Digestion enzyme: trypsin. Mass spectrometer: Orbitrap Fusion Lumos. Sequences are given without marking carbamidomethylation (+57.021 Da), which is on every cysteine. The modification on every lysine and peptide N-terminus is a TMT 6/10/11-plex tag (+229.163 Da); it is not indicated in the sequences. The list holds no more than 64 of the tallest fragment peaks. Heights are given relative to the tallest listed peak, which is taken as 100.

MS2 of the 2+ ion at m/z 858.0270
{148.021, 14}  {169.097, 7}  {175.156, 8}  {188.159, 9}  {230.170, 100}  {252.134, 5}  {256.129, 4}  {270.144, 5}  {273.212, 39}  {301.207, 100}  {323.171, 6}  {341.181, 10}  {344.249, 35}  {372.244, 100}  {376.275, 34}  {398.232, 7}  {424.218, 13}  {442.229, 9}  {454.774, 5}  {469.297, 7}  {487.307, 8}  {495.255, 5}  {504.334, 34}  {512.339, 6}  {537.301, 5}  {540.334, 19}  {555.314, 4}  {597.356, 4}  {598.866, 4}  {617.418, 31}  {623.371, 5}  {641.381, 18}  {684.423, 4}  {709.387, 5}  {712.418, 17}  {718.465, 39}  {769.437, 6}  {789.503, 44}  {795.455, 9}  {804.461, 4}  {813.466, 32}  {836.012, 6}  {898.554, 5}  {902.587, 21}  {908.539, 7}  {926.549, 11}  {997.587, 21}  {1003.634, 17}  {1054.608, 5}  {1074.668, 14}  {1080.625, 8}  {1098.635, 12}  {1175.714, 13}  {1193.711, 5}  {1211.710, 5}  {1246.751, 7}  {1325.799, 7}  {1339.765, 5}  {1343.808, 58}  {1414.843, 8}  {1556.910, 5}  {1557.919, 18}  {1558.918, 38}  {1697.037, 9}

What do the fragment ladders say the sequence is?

In neutral form, the 2+ precursor at m/z 858.0270 has a mass of 1714.039 Da.

y-ion series, C-terminus onward, starting at 19.018 (water plus a proton):
y1 376.275: +357.257 = K(+229.16)
y2 504.334: +128.059 = Q
y3 617.418: +113.084 = L/I
y4 718.465: +101.047 = T
y5 789.503: +71.038 = A
y6 902.587: +113.084 = L/I
y7 1003.634: +101.047 = T
y8 1074.668: +71.034 = A
y9 1175.714: +101.046 = T
y10 1246.751: +71.037 = A
y11 1343.808: +97.057 = P
y12 1414.843: +71.035 = A
Last y -> MH+ (whole peptide): 300.20 = A with the terminal +229.16

b fragments, read from the N-terminus, starting with one proton (1.007):
b1 301.207: +300.200 = A with the terminal +229.16
b2 372.244: +71.037 = A
b3 469.297: +97.053 = P
b4 540.334: +71.037 = A
b5 641.381: +101.047 = T
b6 712.418: +71.037 = A
b7 813.466: +101.048 = T
b8 926.549: +113.083 = L/I
b9 997.587: +71.038 = A
b10 1098.635: +101.048 = T
b11 1211.710: +113.075 = L/I
b12 1339.765: +128.055 = Q
Whole peptide (MH+, less water) minus the last b ion: 357.27 = K(+229.16)

The matched peptide reads AAPATATIATLQK and has a calculated mass of 1714.039 Da. Telling L from I takes more than these masses.

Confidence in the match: 99%
Fragment annotation: 376.275 = y1, 504.334 = y2, 617.418 = y3, 718.465 = y4, 789.503 = y5, 902.587 = y6, 1003.634 = y7, 1074.668 = y8, 1175.714 = y9, 1246.751 = y10, 1343.808 = y11, 1414.843 = y12, 301.207 = b1, 372.244 = b2, 469.297 = b3, 540.334 = b4, 641.381 = b5, 712.418 = b6, 813.466 = b7, 926.549 = b8, 997.587 = b9, 1098.635 = b10, 1211.710 = b11, 1339.765 = b12, 487.307 = y2-17, 1325.799 = y11-18, 623.371 = b5-18, 795.455 = b7-18, 908.539 = b8-18, 1080.625 = b10-18, 1193.711 = b11-18, 273.212 = a1, 344.249 = a2, 512.339 = a4, 684.423 = a6, 898.554 = a8, 169.097 = int(AP), 252.134 = int(PAT-18), 270.144 = int(PAT), 341.181 = int(APAT), 442.229 = int(PATAT), 555.314 = int(PATATI), 230.170 = cleaved tag